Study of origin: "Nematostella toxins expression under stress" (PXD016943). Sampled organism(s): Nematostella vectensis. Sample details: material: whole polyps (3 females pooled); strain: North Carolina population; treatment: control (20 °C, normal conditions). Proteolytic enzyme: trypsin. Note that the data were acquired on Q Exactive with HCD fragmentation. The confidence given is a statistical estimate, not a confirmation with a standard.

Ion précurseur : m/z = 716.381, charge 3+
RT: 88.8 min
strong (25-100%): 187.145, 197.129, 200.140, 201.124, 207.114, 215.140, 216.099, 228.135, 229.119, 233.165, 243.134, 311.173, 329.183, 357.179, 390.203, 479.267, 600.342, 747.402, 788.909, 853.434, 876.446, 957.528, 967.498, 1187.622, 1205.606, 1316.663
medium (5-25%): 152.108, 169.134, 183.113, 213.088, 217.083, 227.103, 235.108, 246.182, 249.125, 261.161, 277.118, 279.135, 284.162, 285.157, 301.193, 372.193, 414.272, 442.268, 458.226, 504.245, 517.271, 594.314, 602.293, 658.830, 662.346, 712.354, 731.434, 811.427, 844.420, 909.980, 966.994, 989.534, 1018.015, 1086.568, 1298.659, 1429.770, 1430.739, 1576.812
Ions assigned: 187.15 a2, 197.13 b2-H2O, 200.14 NI-CO internal, 201.12 EV-CO internal, 215.14 b2, 216.10 TN internal, 227.10 EP internal, 228.14 NI internal, 229.12 EV internal, 233.17 FI-CO internal, 243.13 IE internal, 246.18 y2, 249.13 EF-CO internal, 261.16 FI internal, 277.12 EF internal, 301.19 a3, 311.17 b3-H2O, 329.18 b3, 357.18 NIE internal, 372.19 IEF-H2O internal, 390.20 IEF internal, 414.27 a4, 442.27 b4, 458.23 TNIE internal, 479.27 y8 2+, 504.25 NIEF internal, 594.31 y10 2+, 658.83 y11 2+, 712.35 PEEKEV internal, 731.43 y6, 788.91 y13 2+, 844.42 y14-H2O 2+, 853.43 y14 2+, 909.98 y15 2+, 957.53 y8, 966.99 y16 2+, 967.50 y16 2+ isotope, 1086.57 y9, 1187.62 y10, 1298.66 y11-H2O, 1316.66 y11, 1576.81 y13
Top candidate: LTNIEFIETEPEEKEVVK
Assignment confidence: almost certain
PTMs: none; Molecular formula: C96H155N21O34; Calculated mass: 2146.1045 Da; Intensity explained: 76%; Bond coverage: 10 of 17; Neutral mass: 2146.121 Da; Order not shown by the fragments: L1-T2, F6-I7, P11-E12, E13-V16, V17-K18